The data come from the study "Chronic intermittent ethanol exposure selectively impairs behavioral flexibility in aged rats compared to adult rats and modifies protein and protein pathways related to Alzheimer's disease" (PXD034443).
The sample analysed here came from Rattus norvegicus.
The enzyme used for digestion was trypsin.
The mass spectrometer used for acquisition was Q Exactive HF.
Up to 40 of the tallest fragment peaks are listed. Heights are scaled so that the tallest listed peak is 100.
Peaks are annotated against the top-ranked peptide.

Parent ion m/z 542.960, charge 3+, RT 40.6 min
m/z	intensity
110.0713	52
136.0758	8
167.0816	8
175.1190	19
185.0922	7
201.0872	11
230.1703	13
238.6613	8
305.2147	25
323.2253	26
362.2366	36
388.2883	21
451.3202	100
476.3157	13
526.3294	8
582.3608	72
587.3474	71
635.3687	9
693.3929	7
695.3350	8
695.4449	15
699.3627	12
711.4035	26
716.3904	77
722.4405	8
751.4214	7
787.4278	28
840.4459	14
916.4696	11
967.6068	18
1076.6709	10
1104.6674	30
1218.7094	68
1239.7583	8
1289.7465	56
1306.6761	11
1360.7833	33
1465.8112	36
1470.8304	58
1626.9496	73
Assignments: 451.3202 y1, 582.3608 y2, 711.4035 y3, 840.4459 y4, 362.2366 b1, 587.3474 b3, 716.3904 b4, 787.4278 b5, 916.4696 b6, 693.3929 y3-H2O, 699.3627 b4-NH3, 201.0872 internal EA, 305.2147 whole tag
Top candidate: [+304.2071]-GPQEAEEMK[+304.2071]
Confidence: firm
Cleavages seen: 7 of 8; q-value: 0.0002; Taxon: Rattus norvegicus; Measured neutral mass: 1625.858 Da; Order not fixed by the main ion series: P2-Q3